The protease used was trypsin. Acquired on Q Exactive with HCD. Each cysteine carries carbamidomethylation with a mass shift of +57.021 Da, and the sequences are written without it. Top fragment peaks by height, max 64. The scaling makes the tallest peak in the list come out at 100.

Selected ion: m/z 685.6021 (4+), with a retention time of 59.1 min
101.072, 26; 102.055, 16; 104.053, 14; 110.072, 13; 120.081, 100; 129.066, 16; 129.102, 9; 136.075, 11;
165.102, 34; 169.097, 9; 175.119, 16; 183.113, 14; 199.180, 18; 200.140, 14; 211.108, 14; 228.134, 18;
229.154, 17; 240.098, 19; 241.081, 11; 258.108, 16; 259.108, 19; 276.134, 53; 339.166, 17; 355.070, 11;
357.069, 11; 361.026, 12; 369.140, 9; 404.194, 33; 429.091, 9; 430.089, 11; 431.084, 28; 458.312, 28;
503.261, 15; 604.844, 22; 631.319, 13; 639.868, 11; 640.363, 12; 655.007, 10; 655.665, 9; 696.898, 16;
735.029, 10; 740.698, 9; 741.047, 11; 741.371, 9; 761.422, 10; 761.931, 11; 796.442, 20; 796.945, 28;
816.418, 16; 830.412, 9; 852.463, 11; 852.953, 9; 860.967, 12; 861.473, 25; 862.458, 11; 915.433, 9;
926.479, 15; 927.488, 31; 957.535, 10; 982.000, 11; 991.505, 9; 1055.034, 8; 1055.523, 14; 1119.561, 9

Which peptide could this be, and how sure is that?
#1 FQQVQEQMEAEIAHLKQENGILR (confidence 0.99)

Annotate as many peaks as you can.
{"101.072": "Q immonium", "102.055": "E immonium", "104.053": "M immonium", "110.072": "H immonium", "120.081": "F immonium", "175.119": "y1", "259.108": "b2-NH3", "276.134": "b2", "404.194": "b3", "458.312": "y4", "503.261": "b4", "631.319": "b5", "639.868": "y11²⁺", "640.363": "y11²⁺ iso1", "796.442": "y14²⁺", "796.945": "y14²⁺ iso1", "852.463": "y15-NH3²⁺", "860.967": "y15²⁺", "926.479": "y16²⁺", "957.535": "y8", "982.000": "y17-NH3²⁺", "1055.034": "y18²⁺"}

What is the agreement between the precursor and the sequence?
The error is -0.6 ppm, given a calculated m/z of 685.6025.

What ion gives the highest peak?
m/z 120.081 = F immonium; the immonium ion of phenylalanine.

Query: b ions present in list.
b2, b3, b4 and b5.

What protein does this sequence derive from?
Kinectin (Ktn1, Q61595), residues 411 to 433.